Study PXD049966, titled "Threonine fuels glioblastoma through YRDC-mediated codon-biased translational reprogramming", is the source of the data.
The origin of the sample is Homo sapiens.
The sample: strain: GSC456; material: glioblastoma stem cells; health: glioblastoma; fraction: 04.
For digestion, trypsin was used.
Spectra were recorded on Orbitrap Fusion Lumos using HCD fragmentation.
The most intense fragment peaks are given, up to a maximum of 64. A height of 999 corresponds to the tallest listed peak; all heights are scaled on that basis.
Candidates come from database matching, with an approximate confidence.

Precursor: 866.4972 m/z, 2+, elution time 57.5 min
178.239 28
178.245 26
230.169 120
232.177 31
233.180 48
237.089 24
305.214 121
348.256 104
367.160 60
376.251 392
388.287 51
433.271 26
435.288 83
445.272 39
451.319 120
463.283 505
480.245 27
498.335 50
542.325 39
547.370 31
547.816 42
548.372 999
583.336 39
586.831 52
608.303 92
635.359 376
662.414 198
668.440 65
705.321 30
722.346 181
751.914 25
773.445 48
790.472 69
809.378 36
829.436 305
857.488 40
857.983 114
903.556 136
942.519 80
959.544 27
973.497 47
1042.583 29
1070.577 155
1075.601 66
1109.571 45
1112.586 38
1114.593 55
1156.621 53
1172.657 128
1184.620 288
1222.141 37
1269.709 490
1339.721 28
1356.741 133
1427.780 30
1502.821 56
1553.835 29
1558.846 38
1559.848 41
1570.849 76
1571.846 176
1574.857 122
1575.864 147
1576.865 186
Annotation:
305.214 → intact tag
348.256 → a1
367.160 → int PPGD
376.251 → b1
435.288 → a2
445.272 → b2-H2O
451.319 → y1
463.283 → b2
480.245 → int PPGDL
542.325 → b3-H2O
548.372 → y2
586.831 → y8²⁺
608.303 → int PPGDLQ
635.359 → y9²⁺
662.414 → y3
773.445 → y4-NH3
790.472 → y4
829.436 → b6
857.488 → p-H2O²⁺
857.983 → p-NH3²⁺
903.556 → y5
942.519 → b7
1042.583 → a8
1070.577 → b8
1075.601 → y7
1156.621 → a9
1172.657 → y8
1184.620 → b9
1269.709 → y9
1339.721 → y10-NH3
1356.741 → y10
Plausible peptides:
1. (tmtpro)-ASPPGDLQNPK(tmtpro) (very strong)
Modifications: a TMTpro tag on the N-terminus and a TMTpro tag on K11
Elemental formula: C64[13C]14H128N16[15N]4O23
Monoisotopic mass: 1730.9812 Da
Precursor error: -0.8 ppm
Matched intensity: 73%
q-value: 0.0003
Protein match: DNA fragmentation factor subunit alpha (DFFA, O00273)
Protein positions: 314-324
Residues whose order the peaks leave open: G5-D6